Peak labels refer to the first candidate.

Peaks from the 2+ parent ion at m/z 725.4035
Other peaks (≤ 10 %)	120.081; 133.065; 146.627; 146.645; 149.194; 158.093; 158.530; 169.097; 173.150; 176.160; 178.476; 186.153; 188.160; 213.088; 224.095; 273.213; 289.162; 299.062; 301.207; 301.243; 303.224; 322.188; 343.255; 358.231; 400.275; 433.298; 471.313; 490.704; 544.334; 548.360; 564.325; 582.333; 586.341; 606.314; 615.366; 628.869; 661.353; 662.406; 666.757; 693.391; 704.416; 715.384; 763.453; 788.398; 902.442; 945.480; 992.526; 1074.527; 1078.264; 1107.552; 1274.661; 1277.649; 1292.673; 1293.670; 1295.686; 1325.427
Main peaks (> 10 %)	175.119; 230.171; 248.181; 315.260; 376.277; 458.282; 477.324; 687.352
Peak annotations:
whole tag	230.171
y1	376.277
b4	687.352
y2	477.324
a1	315.260
b2	458.282
b1	343.255
b6	902.442
y3	548.360
y5	763.453
y4	662.406
y7	992.526
y8	1107.552
a3	544.334
b5	788.398
b8	1074.527
Plausible peptides:
1) (+229.16)-LDNDTNATK(+229.16) | confident, 99%
Modifications: a TMT 6/10/11-plex tag on the N-terminus and a TMT 6/10/11-plex tag on K9
Molecular formula: C55[13C]8H106N14[15N]2O22
Calculated monoisotopic mass: 1448.7877 Da
Mass error: +3.3 ppm
From protein: Formin-binding protein 1-like (Fnbp1l, Q8K012)
Position in protein: 157-165
Neutral mass: 1448.792 Da
Order not fixed by the main ion series: N3-D4

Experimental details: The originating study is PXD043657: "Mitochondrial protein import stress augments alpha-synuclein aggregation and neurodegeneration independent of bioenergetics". The sample analysed here came from Mus musculus. Sample details: material: spinal cord, Triton X-100 insoluble fraction; extract: 0.5% Triton X-100 insoluble fraction. The digesting enzyme was trypsin. Recorded on Orbitrap Fusion Lumos.